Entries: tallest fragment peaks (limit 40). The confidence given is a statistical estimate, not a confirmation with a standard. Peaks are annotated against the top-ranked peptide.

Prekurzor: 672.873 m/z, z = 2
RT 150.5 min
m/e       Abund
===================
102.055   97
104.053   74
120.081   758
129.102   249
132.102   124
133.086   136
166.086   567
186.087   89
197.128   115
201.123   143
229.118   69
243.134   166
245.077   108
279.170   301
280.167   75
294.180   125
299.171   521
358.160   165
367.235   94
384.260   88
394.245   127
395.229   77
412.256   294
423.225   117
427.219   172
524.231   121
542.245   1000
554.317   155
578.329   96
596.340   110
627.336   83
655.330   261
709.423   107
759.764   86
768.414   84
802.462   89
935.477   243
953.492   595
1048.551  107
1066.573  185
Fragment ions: 542.245 = internal-PSLED, 120.081 = F immonium, 953.492 = b9, 166.086 = y1, 299.171 = b3, 279.170 = y2, 412.256 = b4, 655.330 = internal-PSLEDL, 935.477 = b9-18, 1066.573 = b10, 427.219 = internal-PSLE, 243.134 = internal-LE, 358.160 = internal-LED, 201.123 = internal-SL, 394.245 = b4-18, 596.340 = b6, 245.077 = internal-ED, 709.423 = b7, 102.055 = E immonium, 578.329 = b6-18, 186.087 = b2, 384.260 = a4, 395.229 = b4-17, 229.118 = internal-DL
Plausible peptides:
#1 QGLLPSLEDLLF | 99%
Mods: none
Chemical formula: C63H101N13O19
Monoisotopic mass: 1343.7337 Da
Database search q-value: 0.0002
Protein match: Glutaminase kidney isoform, mitochondrial (GLS, O94925)
Organism: Homo sapiens
Measured neutral mass: 1343.731 Da
Cleavage: one end was not made by the enzyme
Order not fixed by the main ion series: Q1-G2, P5-S6, E8-D9

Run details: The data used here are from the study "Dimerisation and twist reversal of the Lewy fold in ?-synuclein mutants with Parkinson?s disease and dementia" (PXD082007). The sample is from Homo sapiens. Recorded for this sample: material: brain; extract: sarkosyl-insoluble fraction; method: label-free LC-MS/MS, Q Exactive Plus. Proteins were digested with trypsin. Fragmentation technique: HCD.